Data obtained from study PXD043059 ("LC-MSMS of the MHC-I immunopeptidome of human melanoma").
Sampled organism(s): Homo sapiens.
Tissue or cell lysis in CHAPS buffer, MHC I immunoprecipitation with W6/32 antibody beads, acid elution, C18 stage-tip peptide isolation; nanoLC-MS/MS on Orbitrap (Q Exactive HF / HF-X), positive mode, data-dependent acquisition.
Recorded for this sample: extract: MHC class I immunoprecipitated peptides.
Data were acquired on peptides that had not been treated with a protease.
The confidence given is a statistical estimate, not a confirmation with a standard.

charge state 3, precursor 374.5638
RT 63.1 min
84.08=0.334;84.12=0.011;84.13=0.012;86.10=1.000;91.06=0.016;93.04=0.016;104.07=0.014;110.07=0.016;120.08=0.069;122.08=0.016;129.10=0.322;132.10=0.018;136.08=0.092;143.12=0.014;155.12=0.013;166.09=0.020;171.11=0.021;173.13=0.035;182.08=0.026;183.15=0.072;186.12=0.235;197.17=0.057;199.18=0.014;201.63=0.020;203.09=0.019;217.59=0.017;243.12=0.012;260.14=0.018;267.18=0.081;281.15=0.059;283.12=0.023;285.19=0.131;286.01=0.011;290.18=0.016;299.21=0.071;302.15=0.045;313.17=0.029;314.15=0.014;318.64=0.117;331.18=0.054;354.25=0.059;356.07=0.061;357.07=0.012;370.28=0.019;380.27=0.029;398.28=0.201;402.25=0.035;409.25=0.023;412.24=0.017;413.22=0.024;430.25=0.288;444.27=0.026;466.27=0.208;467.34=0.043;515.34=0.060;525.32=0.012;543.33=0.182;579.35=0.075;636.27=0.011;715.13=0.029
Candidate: KMAVLLGKVY
Reliability: 99%
Precursor error: +1.5 ppm
Backbone bonds with an ion: 8 of 9
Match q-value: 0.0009
Observed mass: 1120.670 Da
Residues the ladder does not order: K1-M2
Assigned peaks: y1 182.08; y2 281.15; y3 409.25; y4 466.27; y5 579.35; y5^2+ 290.18; b2 260.14; b3 331.18; b4 430.25; b5 543.33; b2-NH3 243.12; b3-H2O 313.17; b3-NH3 314.15; b4-H2O 412.24; b4-NH3 413.22; b5-H2O 525.32; a4 402.25; a5 515.34; internal-AV-CO 143.12; internal-AV 171.11; internal-GK 186.12; internal-MA 203.09; internal-GKV 285.19; internal-LGK 299.21; internal-MAV 302.15; internal-LGKV 398.28; imm(K-NH3) 84.08; imm(L/I) 86.10; imm(Y) 136.08